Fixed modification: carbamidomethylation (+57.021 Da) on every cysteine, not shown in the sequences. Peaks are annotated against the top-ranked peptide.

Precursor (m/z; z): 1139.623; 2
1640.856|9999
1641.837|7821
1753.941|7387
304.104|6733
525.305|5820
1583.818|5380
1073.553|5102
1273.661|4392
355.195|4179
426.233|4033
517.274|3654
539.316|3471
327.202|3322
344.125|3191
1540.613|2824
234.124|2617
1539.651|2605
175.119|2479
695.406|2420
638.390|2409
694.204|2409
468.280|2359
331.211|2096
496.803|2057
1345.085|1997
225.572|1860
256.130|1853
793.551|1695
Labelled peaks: 1640.856 = y17, 1753.941 = y18, 525.305 = b6, 1583.818 = y16, 1073.553 = y11, 1273.661 = y13, 355.195 = b4, 426.233 = b5, 517.274 = y5, 327.202 = a4, 175.119 = y1, 695.406 = b8, 638.390 = b7, 468.280 = int(PSAVL), 331.211 = y3, 256.130 = int(APS)
Suggested sequence: VAPSAVLGPNVSIGEGVTIGEGVR
Estimated confidence: strong
Close rivals: n/a
Explained intensity: 63%
Backbone bonds with an ion: 10 of 23
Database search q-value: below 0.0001
Protein: Mannose-1-phosphate guanylyltransferase regulatory subunit alpha (GMPPA, E1BEN4)
Order taken from the database: V1-S4, P9-V11, S12-I13, G14-I19, G20-E21, G22-V23

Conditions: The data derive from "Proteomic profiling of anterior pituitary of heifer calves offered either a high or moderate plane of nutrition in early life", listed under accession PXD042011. Species: Bos taurus. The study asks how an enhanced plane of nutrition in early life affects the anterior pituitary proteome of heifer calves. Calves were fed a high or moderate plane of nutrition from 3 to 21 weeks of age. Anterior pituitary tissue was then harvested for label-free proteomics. Recorded for this sample: material: anterior pituitary; time: 21 weeks of age. The peptides result from digestion with trypsin. Run on Q Exactive HF, fragmented with HCD.